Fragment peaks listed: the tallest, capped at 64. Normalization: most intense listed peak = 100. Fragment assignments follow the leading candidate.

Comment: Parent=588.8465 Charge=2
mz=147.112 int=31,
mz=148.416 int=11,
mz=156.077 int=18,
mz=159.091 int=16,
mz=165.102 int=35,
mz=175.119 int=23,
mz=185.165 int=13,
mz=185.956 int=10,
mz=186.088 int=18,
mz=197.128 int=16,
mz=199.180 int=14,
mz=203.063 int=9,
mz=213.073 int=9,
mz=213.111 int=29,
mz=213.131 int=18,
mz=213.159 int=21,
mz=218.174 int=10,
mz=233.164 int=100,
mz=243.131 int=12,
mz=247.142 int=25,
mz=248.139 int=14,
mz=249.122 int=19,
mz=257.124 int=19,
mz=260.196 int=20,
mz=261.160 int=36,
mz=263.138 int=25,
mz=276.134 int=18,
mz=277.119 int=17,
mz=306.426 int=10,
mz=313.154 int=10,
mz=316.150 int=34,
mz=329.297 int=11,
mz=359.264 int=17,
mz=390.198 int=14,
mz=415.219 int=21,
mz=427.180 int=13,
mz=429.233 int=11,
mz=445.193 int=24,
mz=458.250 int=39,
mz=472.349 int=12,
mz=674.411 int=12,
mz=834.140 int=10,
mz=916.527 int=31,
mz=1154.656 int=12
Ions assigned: 147.112: y1 | 260.196: y2 | 359.264: y3 | 472.349: y4 | 674.411: y6 | 916.527: y8 | 261.160: b2 | 390.198: b3 | 233.164: a2 | 316.150: int. ISD | 415.219: int. SDIV | 429.233: int. ISDI | 445.193: int. EISD
Candidate peptides: {"LFEISDIVIK": "almost certain"}
Modifications: none; Formula: C56H93N11O16; Calculated monoisotopic mass: 1175.6802 Da; Precursor mass error: -1.5 ppm; Bond coverage: 7 of 9; Source protein: Phenylalanine--tRNA ligase beta subunit (FARSB, Q9NSD9); Position in protein: 474-483; Organism: Homo sapiens; Neutral mass: 1175.678 Da

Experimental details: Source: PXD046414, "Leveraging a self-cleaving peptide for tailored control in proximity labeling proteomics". The sample under study is from Homo sapiens. The protease used was trypsin. Source instrument: Q Exactive HF. Where isotope peaks gave a fragment's charge, it was converted to its singly charged m/z.